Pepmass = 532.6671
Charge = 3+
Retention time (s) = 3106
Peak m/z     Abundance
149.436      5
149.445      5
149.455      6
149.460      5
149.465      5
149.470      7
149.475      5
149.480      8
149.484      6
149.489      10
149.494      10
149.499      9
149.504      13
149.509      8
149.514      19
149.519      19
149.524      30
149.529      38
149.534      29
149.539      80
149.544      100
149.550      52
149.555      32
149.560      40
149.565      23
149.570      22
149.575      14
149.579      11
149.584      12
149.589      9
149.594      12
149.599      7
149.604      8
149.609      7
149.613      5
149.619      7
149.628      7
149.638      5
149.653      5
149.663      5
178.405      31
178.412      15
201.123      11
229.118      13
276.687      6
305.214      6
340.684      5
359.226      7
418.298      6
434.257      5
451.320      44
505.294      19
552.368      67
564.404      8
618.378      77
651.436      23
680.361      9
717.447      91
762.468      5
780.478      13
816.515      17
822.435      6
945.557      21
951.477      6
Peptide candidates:
#1 [+304.2071]-EALVVEVTK[+304.2071] | 0.99
Molecular formula: C60[13C]14H128N12[15N]4O21
Theoretical neutral mass: 1594.9791 Da
Precursor error: +0.2 ppm
Intensity explained: 32%
Backbone bonds with an ion: 8 of 8
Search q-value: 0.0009
Source protein: ATP-dependent RNA helicase A (DHX9, Q08211)
Location: 1108-1116
Organism: Homo sapiens
Neutral mass: 1594.979 Da
Peptide ends: one end was not made by the enzyme
Ions assigned:
276.687	y2(2+)
305.214	cleaved tag
434.257	b1
451.320	y1
505.294	b2
552.368	y2
618.378	b3
651.436	y3
717.447	b4
762.468	y4-H2O
780.478	y4
816.515	b5
945.557	b6

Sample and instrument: Species of origin: Homo sapiens. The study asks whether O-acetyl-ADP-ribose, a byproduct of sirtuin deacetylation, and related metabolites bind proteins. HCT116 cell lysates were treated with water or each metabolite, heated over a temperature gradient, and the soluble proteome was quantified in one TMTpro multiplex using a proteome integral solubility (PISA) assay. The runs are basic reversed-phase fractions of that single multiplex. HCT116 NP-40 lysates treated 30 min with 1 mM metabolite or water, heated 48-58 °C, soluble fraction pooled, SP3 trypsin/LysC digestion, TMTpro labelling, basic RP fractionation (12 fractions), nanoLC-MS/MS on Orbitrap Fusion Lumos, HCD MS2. Recorded for this sample: strain: HCT116; material: cell lysate; extract: soluble fraction after 48-58 °C heat gradient; multiplexed treatments: water control, O-acetyl-ADP-ribose, ADP-ribose, nicotinamide, NAD, AMP (1 mM each). Protease used: trypsin. Precursors were fragmented using HCD; instrument: Orbitrap Fusion Lumos.